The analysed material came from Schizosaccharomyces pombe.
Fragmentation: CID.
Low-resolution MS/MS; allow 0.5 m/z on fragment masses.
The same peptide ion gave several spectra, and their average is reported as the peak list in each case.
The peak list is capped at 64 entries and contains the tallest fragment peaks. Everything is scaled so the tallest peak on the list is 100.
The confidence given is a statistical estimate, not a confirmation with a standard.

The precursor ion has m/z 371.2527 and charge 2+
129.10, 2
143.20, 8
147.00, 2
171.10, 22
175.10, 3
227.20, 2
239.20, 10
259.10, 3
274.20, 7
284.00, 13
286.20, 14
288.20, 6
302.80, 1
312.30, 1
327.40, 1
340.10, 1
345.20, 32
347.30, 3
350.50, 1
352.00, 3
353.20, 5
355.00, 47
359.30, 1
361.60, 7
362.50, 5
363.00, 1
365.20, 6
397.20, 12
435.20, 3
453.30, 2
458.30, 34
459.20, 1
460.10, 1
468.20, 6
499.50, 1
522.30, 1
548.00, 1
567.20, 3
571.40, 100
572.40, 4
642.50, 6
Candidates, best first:
1. VALLAVR	0.99
PTMs: none
Calculated monoisotopic mass: 740.4909 Da
Matched intensity: 68%
Source protein: Eukaryotic translation initiation factor 3 subunit C (nip1, O14164)
Protein positions: 376-382
Taxon: Schizosaccharomyces pombe
Annotation: {"y5": 571.40, "y4": 458.30, "y3": 345.20, "b2": 171.10, "y5^2": 286.20, "b3": 284.00, "b4": 397.20, "a2": 143.20, "y2": 274.20, "b5": 468.20, "y6": 642.50, "y5 iso1": 572.40, "y1": 175.10, "y4 iso1": 459.20}